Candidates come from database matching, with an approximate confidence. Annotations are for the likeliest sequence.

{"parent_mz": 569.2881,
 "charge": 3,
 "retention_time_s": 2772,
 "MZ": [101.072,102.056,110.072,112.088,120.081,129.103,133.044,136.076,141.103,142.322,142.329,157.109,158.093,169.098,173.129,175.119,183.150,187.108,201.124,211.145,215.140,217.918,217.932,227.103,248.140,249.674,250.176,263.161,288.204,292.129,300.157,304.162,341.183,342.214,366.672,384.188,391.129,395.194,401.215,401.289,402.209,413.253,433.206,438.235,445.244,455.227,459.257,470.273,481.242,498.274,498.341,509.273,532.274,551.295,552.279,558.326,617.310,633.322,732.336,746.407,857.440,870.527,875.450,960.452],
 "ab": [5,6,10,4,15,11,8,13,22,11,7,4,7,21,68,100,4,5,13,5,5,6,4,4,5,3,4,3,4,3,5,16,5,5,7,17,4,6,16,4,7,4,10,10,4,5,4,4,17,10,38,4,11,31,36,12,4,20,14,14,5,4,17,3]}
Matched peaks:
102.056 → immonium E
112.088 → immonium R-NH3
157.109 → y1-H2O+
158.093 → y1-NH3+
175.119 → y1+
300.157 → b5-H2O++
304.162 → y2+
342.214 → b2+
366.672 → b6++
391.129 → internal AGM[Oxidation]D
413.253 → b3+
433.206 → y3+
470.273 → b4+
532.274 → y4+
617.310 → b5+
633.322 → y5+
732.336 → b6+
746.407 → y6+
857.440 → y7-H2O+
875.450 → y7+
960.452 → b8+
Likeliest peptide: K[GG]VAGM[Oxidation]DVELTVEER
Est. probability: 0.99
Alternatives: -
Modified residues: a diglycine remnant of ubiquitin on K1 and oxidation on M5 | Explained intensity: 35% | Cleavages seen: 12 of 13 | Protein's organism: Homo sapiens | Order taken from the database: K1-V2

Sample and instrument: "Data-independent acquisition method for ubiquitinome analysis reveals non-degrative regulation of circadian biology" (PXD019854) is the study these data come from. Sample organism: Homo sapiens. The sample: strain: U2OS; material: cells; treatment: MG132 (proteasome inhibitor); dose: 10 µM; time: 4 h; medium: DMEM with 10% fetal bovine serum; extract: diGly (K-ε-GG) antibody enrichment; fraction: pool P2. Enzyme: trypsin. The fragmentation method was HCD, and the measurements were made on Q Exactive.